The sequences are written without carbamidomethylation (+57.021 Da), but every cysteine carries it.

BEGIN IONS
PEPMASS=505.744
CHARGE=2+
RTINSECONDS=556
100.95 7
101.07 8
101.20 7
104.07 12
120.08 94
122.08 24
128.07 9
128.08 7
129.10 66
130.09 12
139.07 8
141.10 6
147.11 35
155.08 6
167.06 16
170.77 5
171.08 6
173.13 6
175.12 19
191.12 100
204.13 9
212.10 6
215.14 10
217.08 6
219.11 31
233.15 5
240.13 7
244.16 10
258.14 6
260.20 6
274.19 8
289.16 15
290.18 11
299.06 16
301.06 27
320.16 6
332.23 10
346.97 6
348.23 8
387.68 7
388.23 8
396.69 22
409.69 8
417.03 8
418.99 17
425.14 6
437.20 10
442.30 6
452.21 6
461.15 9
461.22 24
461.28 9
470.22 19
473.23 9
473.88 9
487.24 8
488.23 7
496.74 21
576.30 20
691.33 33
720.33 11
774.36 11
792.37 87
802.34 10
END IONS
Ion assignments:
| m/z | ion |
|---|---|
| 191.12 | a2 |
| 120.08 | immonium F |
| 792.37 | y7 |
| 129.10 | y1-H2O |
| 147.11 | y1 |
| 691.33 | y6 |
| 219.11 | b2 |
| 461.22 | y8-H2O^2+ |
| 396.69 | y7^2+ |
| 496.74 | p-H2O^2+ |
| 576.30 | y5 |
| 470.22 | y8^2+ |
| 130.09 | y1-NH3 |
| 774.36 | y7-H2O |
| 332.23 | y3 |
| 461.15 | internal-TDDE |
| 204.13 | y2 |
| 240.13 | internal-EK-H2O |
| 387.68 | y7-H2O^2+ |
| 217.08 | internal-TD |
| 258.14 | internal-EK |
| 320.16 | b3 |
Rank 1: AFTDDEKGK - confident
Chemical formula: C43H67N11O17
Share of listed intensity explained: 61%
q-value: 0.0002
Measured neutral mass: 1009.473 Da
Residues the ladder does not order: D5-E6

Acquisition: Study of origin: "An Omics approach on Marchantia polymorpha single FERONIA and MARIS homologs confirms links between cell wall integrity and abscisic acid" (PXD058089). The sample was taken from Marchantia polymorpha. Experimental condition: run type: fraction series; material: thallus with rhizoids; pooled conditions: Tak-1, Tak-2, Mpfer-1, Mpmri-1; extract: strong cation exchange fractionation; fraction: SCX fraction 6. Digestion protease: trypsin. MS/MS on Q Exactive Plus, fragmentation by HCD.